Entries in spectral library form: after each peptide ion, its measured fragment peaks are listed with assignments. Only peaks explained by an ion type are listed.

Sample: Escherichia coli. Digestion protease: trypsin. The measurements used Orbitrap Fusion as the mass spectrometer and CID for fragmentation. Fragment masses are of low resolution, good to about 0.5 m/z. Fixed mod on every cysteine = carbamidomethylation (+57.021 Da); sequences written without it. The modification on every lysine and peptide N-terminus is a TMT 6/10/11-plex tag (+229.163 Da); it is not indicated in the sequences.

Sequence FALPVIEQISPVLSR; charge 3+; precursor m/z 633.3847
-----
621.06  100 (y11(2+) or b9(2+))
658.32  56 (y6)
500.53  26 (b7(2+))
571.32  21 (y5)
436.01  17 (b6(2+))
664.88  15 (b10(2+))
870.54  14 (b6)
564.35  14 (b8(2+))
771.44  14 (y7)
757.39  11 (b5)
572.31  10 (y5 iso1)
772.44  7 (y7 iso1)
561.43  6 (b3)
758.37  5 (b5 iso1)
818.96  4 (b13(2+))
899.58  3 (y8)
262.03  3 (y2)
375.20  3 (y3)
999.54  2 (b7)
1000.68  1 (b7 iso1)
-----
Probability correct: 99%

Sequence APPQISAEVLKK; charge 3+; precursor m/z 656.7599
-----
834.89  100 (y11(2+))
556.95  44 (y11(3+))
797.27  13 (b11(2+))
301.18  11 (b1)
376.24  8 (y1)
846.69  6 (y3)
737.57  5 (y9(2+))
273.14  5 (a1)
623.22  4 (b4)
733.53  4 (y2)
736.40  3 (b5)
1023.57  3 (b8)
-----
Probability correct: 99%

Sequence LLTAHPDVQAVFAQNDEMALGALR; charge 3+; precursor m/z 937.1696
-----
761.80  100 (b12(2+))
638.52  99 (b10(2+))
797.24  90 (b13(2+))
860.70  42 (y8)
765.50  40 (b5)
918.33  33 (b15(2+))
602.88  31 (b9(2+))
1091.53  30 (y20(2+))
975.72  29 (y9 or b16(2+))
1435.62  28 (y13)
1089.41  27 (y10)
1288.55  21 (y12)
1217.55  20 (y11)
489.71  16 (b7(2+))
916.99  13 (y17(2+))
628.35  13 (b4)
416.24  13 (y4)
1197.85  12 (b20(2+))
731.40  11 (y7)
600.31  11 (y6)
1076.56  8 (b8)
1023.28  7 (y19(2+))
1200.70  7 (y11-17)
977.49  7 (b7)
752.63  6 (b12-18(2+))
1141.52  6 (b19(2+))
-----
Probability correct: 99%

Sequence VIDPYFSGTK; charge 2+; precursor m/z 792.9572
-----
1028.57  100 (y7)
557.31  66 (b3)
784.03  23 (prec-18(2+))
1256.58  12 (y9)
558.21  12 (b3 iso1)
1143.61  12 (y8)
329.29  9 (b1)
621.37  8 (y4)
654.37  8 (b4)
376.23  7 (y1)
1209.63  5 (b9)
964.55  5 (b6)
931.55  5 (y6)
768.41  5 (y5)
301.27  4 (a1)
442.37  4 (b2)
817.35  3 (b5)
539.28  3 (b3-18)
946.51  3 (b6-18)
1051.55  2 (b7)
-----
Probability correct: 99%

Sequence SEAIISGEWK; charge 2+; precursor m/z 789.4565
-----
1061.57  100 (y7)
780.59  90 (prec-18(2+))
948.47  81 (y6)
835.41  67 (y5)
517.29  63 (b3)
743.45  49 (b5)
630.29  49 (b4)
748.45  40 (y4)
1016.50  39 (b8)
1132.63  37 (y8)
562.25  36 (y2)
1202.54  24 (b9)
446.23  20 (b2)
376.25  19 (y1)
830.52  18 (b6)
1062.52  16 (y7 iso1)
1203.59  14 (b9 iso1)
489.22  13 (a3)
1261.60  13 (y9)
602.25  12 (a4)
563.27  11 (y2 iso1)
418.15  11 (a2 or y5(2+))
836.37  11 (y5 iso1)
988.56  10 (a8)
949.41  10 (y6 iso1)
744.57  9 (b5 iso1)
887.43  9 (b7)
749.32  9 (y4 iso1)
818.40  8 (y5-17)
725.44  8 (b5-18)
869.51  8 (b7-18)
691.38  7 (y3)
1133.57  7 (y8 iso1)
812.43  7 (b6-18)
817.41  6 (y5-18)
317.21  5 (b1)
931.43  5 (y6-17)
870.60  5 (b7-18 iso1)
-----
Probability correct: 99%

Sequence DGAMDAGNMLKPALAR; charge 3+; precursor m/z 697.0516
-----
685.98  100 (y11(2+))
719.28  59 (b5)
782.01  54 (b11(2+))
958.02  24 (b15(2+))
527.29  20 (y5)
872.94  19 (y15(2+))
922.64  14 (b14(2+))
865.95  13 (b13(2+))
691.19  13 (prec-18(3+))
720.38  12 (b5 iso1)
808.91  11 (y13(2+))
961.38  9 (b8)
345.17  9 (b1)
884.48  9 (y6)
473.31  8 (b3)
743.42  6 (y12(2+))
847.35  5 (b7)
604.33  5 (b4)
650.43  4 (y10(2+))
790.27  3 (b6)
997.60  3 (y7)
-----
Probability correct: 99%